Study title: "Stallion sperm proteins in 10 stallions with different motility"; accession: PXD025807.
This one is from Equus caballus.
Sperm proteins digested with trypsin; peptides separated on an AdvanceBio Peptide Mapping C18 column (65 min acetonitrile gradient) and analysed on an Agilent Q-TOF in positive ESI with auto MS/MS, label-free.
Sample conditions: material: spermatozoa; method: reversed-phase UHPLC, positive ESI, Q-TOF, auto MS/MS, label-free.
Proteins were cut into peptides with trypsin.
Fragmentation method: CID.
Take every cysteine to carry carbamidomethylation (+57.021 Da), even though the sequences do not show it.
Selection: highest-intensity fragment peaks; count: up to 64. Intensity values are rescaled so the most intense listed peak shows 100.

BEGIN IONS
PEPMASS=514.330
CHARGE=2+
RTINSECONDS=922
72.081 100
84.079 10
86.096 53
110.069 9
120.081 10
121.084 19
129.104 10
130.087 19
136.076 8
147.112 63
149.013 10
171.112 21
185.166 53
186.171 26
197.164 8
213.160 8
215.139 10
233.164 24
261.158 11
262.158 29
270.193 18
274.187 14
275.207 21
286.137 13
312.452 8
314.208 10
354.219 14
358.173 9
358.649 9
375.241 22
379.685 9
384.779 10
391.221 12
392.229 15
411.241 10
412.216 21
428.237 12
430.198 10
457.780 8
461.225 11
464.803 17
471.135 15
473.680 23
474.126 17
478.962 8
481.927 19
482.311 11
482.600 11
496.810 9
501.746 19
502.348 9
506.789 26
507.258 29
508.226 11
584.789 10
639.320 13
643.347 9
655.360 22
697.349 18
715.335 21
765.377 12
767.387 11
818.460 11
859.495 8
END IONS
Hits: {"LVGALLGEKK": "medium"}
Ions assigned: immonium V = 72.081, immonium K-NH3 = 84.079, immonium L/I = 86.096, y1-H2O = 129.104, y1-NH3 = 130.087, y1 = 147.112, a2 = 185.166, b2 = 213.160, y2 = 275.207, y9^2 = 457.780